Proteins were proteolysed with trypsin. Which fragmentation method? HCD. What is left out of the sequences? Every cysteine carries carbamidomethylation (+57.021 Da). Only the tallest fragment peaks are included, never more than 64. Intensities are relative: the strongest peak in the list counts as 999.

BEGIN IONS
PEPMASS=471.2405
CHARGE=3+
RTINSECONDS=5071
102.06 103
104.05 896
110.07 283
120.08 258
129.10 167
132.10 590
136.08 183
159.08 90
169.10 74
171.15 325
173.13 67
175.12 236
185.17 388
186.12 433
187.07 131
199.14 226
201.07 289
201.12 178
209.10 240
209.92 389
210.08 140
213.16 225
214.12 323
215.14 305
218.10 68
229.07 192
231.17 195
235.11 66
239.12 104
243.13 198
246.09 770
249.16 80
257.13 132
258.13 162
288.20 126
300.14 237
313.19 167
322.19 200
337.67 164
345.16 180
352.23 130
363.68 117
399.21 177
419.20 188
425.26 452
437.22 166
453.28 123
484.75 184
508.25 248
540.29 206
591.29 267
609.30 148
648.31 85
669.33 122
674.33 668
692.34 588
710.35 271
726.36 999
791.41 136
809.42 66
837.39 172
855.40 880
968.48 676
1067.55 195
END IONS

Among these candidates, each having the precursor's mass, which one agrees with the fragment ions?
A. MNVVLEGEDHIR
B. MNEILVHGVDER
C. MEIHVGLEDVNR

A, namely MNVVLEGEDHIR.

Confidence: near certain
Ion assignments: imm E at 102.06; imm M at 104.05; imm H at 110.07; internal EG-CO at 159.08; internal VV-CO at 171.15; y_1 at 175.12; internal VL-CO at 185.17; internal NV-CO at 186.12; internal EG at 187.07; internal VV at 199.14; internal VL at 213.16; internal NV at 214.12; internal LE-CO at 215.14; a_2 at 218.10; b_2-NH3 at 229.07; internal LE at 243.13; b_2 at 246.09; y_2 at 288.20; internal NVV at 313.19; b_3 at 345.16; y_6++ at 363.68; y_7-H2O++ at 419.20; y_3 at 425.26; y_8++ at 484.75; y_4 at 540.29; y_5 at 669.33; y_6 at 726.36; y_7-H2O at 837.39; y_7 at 855.40; y_8 at 968.48; y_9 at 1067.55